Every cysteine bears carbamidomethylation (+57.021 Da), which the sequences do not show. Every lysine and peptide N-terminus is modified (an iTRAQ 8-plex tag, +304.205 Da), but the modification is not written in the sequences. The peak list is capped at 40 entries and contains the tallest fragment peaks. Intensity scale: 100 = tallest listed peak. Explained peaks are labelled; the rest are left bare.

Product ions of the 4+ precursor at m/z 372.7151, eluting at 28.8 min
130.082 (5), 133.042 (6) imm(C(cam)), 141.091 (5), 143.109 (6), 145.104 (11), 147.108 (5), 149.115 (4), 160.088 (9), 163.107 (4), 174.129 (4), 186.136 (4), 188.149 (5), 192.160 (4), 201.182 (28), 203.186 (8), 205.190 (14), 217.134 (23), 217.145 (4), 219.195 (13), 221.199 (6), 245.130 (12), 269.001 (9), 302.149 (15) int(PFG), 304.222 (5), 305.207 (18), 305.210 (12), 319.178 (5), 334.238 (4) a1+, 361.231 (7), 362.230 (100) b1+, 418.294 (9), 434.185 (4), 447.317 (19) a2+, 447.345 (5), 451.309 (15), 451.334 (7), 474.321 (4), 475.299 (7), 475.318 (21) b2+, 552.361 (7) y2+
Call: GLPFGCTK
How sure: high
Molecular formula: C53[13C]14H110N16[15N]2O17S; Calculated monoisotopic mass: 1486.8427 Da; Error: -7.7 ppm; Cleavages seen: 3 of 7; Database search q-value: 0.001; Species: Felis catus; Order taken from the database: P3-C6, T7-K8

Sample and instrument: Organism(s): Felis catus. Conditions of this sample: time: 7 days post-infection. Proteolytic enzyme: trypsin. The instrument used was TripleTOF 5600.